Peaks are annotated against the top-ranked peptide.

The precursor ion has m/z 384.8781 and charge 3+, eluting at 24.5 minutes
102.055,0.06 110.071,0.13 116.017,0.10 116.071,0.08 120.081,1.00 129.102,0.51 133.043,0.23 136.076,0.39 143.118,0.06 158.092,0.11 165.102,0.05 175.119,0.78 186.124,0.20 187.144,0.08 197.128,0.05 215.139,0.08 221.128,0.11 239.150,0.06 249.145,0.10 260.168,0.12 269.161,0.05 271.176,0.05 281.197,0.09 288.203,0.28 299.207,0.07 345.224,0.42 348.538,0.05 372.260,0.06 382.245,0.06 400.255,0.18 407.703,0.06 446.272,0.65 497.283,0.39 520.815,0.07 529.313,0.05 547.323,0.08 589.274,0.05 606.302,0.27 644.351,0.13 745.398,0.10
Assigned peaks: 175.119 is y1, 288.203 is y2, 345.224 is y3, 446.272 is y4, 606.302 is y5, 186.124 is b2, 299.207 is b3, 400.255 is b4, 547.323 is b5, 158.092 is y1-NH3, 271.176 is y2-NH3, 589.274 is y5-NH3, 281.197 is b3-H2O, 382.245 is b4-H2O, 529.313 is b5-H2O, 372.260 is a4, 187.144 is internal-IT-CO, 197.128 is internal-IT-H2O, 215.139 is internal-IT, 120.081 is immonium F, 133.043 is immonium C(cam)
Possible sequences: {"GKITFC[Carbamidomethyl]TGIR": "99%"}
Modified residues: carbamidomethylation on C6
Molecular formula: C50H85N15O14S
Precursor error: +0.3 ppm
Bond coverage: 8 of 9
From protein: 26S proteasome non-ATPase regulatory subunit 4 (PSMD4, P55036)
Location: 82-91
Species: Homo sapiens
Residues the ladder does not order: G1-K2

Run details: Sample source (organism): Homo sapiens. The sample: material: right atrium biopsy; clinical group: mitral valve regurgitation; fraction: 6. Digestion enzyme: trypsin. Fragmentation was carried out by HCD, with Q Exactive as the instrument.